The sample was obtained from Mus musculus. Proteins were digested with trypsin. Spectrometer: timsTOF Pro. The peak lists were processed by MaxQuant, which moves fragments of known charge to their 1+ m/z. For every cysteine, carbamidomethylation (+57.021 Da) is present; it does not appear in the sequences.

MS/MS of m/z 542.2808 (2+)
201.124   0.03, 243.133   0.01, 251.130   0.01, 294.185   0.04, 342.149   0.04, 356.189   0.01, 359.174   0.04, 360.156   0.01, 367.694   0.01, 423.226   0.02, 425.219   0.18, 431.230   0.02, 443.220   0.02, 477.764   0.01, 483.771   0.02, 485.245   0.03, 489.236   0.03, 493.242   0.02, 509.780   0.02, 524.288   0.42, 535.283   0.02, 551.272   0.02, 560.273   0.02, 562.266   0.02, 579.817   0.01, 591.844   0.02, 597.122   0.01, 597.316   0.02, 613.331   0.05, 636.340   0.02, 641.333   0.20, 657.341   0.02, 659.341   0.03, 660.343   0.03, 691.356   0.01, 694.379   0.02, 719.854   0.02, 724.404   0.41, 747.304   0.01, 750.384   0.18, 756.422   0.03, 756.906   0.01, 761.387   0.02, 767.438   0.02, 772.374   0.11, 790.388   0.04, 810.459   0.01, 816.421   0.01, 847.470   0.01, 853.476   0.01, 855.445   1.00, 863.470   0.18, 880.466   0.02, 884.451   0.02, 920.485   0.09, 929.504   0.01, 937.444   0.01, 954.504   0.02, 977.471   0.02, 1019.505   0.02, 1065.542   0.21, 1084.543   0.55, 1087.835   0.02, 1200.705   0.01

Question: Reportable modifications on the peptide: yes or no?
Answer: Affirmative: lactylation on K4.

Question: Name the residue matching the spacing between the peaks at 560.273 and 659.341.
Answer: A residue mass of 99.068, that of valine (V), matches the observed gap of 99.068.

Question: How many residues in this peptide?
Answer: 8 residues in total.

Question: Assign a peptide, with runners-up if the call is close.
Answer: EVMK(+72.02)VMFK (prob. 90%)

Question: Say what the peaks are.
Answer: {"201.124": "a2", "294.185": "y2", "342.149": "b3-H2O", "360.156": "b3", "425.219": "y3", "431.230": "internal-VMK(+72.02)", "477.764": "y7²⁺", "524.288": "y4", "560.273": "b4", "641.333": "b5-H2O", "659.341": "b5", "724.404": "y5", "772.374": "b6-H2O", "790.388": "b6", "855.445": "y6", "937.444": "b7", "954.504": "y7"}

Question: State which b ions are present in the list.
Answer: b3, b4, b5, b6 and b7.

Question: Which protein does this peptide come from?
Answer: Acyl-coenzyme A thioesterase 13 (Acot13, Q9CQR4), residues 10 to 17.